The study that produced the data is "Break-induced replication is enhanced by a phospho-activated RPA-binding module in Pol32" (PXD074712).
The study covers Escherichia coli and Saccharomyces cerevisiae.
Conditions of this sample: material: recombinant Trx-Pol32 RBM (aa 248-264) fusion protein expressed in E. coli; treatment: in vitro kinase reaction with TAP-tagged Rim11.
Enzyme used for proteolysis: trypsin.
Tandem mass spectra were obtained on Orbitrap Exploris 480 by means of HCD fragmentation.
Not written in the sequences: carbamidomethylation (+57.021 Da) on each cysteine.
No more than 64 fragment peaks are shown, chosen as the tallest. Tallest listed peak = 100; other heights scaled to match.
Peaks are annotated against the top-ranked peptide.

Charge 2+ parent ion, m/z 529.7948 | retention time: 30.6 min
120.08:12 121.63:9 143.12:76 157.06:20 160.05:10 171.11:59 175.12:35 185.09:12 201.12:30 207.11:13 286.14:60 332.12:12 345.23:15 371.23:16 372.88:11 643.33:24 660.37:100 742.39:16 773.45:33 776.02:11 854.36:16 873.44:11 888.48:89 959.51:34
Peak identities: 175.12 (y1 +R), 345.23 (y3 +VA), 660.37 (y6 +ESV), 773.45 (y7 +I), 888.48 (y8 +D), 959.51 (y9 +A), 171.11 (b2 +VA), 286.14 (b3 +D), 143.12 (a2)
Proposed peptide: VADIESVVAR
Probability correct: 0.99
Runners-up: none
Calculated mass: 1057.5768 Da | Share of listed intensity explained: 69% | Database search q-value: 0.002 | From protein: ATP-dependent Clp protease ATP-binding subunit ClpA (clpA, P0ABI1) | Residues: 423-432 | Organism: Escherichia coli